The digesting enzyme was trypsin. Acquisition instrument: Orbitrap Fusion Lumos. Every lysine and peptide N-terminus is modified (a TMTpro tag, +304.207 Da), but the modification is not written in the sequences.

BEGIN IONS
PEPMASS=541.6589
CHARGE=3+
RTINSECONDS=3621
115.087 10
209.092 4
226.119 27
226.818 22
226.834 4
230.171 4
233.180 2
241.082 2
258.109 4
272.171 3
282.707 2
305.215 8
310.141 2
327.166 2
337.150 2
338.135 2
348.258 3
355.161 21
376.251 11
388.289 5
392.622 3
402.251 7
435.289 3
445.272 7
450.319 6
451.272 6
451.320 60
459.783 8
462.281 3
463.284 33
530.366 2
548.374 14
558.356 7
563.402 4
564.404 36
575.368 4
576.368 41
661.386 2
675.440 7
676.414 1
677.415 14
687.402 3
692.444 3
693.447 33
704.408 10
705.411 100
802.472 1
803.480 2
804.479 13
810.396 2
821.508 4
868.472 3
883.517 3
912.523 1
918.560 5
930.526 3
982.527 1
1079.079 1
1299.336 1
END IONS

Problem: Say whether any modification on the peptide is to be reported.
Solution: The answer is no.

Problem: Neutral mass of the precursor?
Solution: 1621.955 Da. Working: subtract the proton mass 1.00728 from the m/z, then multiply by 3.

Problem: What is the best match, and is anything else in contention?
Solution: ASLEPQELK
Certainty: secure
Other possibilities: none

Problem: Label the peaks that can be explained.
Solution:
451.320,y1 +K
564.404,y2 +L
282.707,y2^2+
693.447,y3 +E
821.508,y4 +Q
918.560,y5 +P
459.783,y5^2+
376.251,b1 +A
463.284,b2 +S
576.368,b3 +L
705.411,b4 +E
930.526,b6 +PQ
675.440,y3-18
804.479,y4-17
402.251,y4-18^2+
451.272,y5-17^2+
445.272,b2-18
558.356,b3-18
687.402,b4-18
348.258,a1
435.289,a2
548.374,a3
677.415,a4
226.119,int(PQ)
258.109,int(QE)
337.150,int(EPQ-18)
355.161,int(EPQ)
305.215,whole tag

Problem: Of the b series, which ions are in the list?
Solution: b1, b2, b3, b4 and b6.

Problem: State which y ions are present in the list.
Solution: y1, y2, y3, y4 and y5.

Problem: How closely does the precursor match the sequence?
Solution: Using the theoretical m/z of 541.6585, one obtains an error of +0.8 ppm.

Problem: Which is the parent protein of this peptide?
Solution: Putative N-acetylneuraminic acid synthetase (neuB, Q6MMF1), residues 262 to 270.